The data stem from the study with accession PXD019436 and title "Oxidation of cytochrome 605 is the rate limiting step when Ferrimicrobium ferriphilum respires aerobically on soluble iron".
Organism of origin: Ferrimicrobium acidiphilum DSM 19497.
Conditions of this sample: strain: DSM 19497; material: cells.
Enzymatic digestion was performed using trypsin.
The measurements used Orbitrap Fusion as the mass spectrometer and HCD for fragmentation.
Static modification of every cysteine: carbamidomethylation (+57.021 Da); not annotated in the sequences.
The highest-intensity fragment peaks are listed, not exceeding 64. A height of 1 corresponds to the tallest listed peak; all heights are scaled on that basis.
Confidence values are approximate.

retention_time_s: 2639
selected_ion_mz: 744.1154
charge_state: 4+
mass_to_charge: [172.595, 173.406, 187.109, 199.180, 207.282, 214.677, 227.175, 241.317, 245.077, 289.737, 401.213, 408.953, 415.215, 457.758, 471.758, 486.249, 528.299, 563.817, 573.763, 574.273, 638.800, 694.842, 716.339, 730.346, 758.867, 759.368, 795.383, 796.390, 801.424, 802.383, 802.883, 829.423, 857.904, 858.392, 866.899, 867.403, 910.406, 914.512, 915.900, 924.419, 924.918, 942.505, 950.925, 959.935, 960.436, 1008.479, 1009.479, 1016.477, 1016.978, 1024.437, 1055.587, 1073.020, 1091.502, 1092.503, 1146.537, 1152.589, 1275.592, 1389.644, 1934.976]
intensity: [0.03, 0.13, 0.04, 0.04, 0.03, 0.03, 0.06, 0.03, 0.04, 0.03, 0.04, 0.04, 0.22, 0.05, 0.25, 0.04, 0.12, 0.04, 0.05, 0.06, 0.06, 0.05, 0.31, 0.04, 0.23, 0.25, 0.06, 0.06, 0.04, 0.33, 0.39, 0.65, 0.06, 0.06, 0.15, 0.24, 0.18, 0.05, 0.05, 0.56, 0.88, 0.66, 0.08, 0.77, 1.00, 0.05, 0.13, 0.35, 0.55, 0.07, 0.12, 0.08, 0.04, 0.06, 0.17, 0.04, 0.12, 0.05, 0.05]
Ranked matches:
* FRDPAELLLADESGALEHVDASEFWR, 0.99
Modified residues: none
Formula: C133H197N35O43
Calculated monoisotopic mass: 2972.4305 Da
Share of listed intensity explained: 91%
Bond coverage: 16 of 25
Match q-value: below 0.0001
Protein's organism: Ferrimicrobium acidiphilum
Measured neutral mass: 2972.432 Da
Residues the ladder does not order: F1-A5, A21-R26
Matched peaks: internal-LL-CO = 199.180; internal-LL = 227.175; internal-DE = 245.077; b(7)^2 = 415.215; b(8)^2 = 471.758; b(9)^2 = 528.299; b(10)^2 = 563.817; y(9)^2 = 573.763; y(11)^2 = 694.842; b(6) = 716.339; y(12)^2 = 730.346; y(13)^2 = 758.867; y(13)^2 13C = 759.368; y(6) = 795.383; y(21)^3 = 796.390; a(7) = 801.424; y(14)^2 = 802.383; y(14)^2 13C = 802.883; b(7) = 829.423; y(15)-H2O^2 = 857.904; y(15)-NH3^2 = 858.392; y(15)^2 = 866.899; y(15)^2 13C = 867.403; y(7) = 910.406; a(8) = 914.512; y(16)-NH3^2 = 915.900; y(16)^2 = 924.419; y(16)^2 13C = 924.918; b(8) = 942.505; y(17)-H2O^2 = 950.925; y(17)^2 = 959.935; y(17)^2 13C = 960.436; y(8) = 1009.479; y(18)^2 = 1016.477; y(18)^2 13C = 1016.978; b(9) = 1055.587; y(19)^2 = 1073.020; y(9) = 1146.537; y(10) = 1275.592